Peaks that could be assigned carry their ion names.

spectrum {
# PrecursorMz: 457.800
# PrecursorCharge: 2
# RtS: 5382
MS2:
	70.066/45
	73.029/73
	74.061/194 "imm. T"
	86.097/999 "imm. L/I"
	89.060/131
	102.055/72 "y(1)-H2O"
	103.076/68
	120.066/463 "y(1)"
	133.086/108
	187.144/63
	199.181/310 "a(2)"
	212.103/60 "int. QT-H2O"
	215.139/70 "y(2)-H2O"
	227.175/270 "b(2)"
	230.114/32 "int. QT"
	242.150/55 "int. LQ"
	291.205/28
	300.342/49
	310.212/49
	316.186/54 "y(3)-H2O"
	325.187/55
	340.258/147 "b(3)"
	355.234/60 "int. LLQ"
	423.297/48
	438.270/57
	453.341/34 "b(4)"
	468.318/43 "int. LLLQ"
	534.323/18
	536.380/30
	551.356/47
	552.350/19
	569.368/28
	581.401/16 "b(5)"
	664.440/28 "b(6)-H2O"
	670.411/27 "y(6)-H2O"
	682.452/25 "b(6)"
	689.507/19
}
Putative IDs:
1. ILLLQTLT (99%)
Modified residues: none
Share of listed intensity explained: 76%
Cleavages seen: 6 of 7
Taxon: Mus musculus
Residues whose order the peaks leave open: none

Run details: Sample organism: Mus musculus. Sample details: material: nuclear extract; extract: GFP-trap immunoprecipitate. Enzymatic digestion was performed using trypsin. Instrument: Q Exactive HF-X; fragmentation: HCD.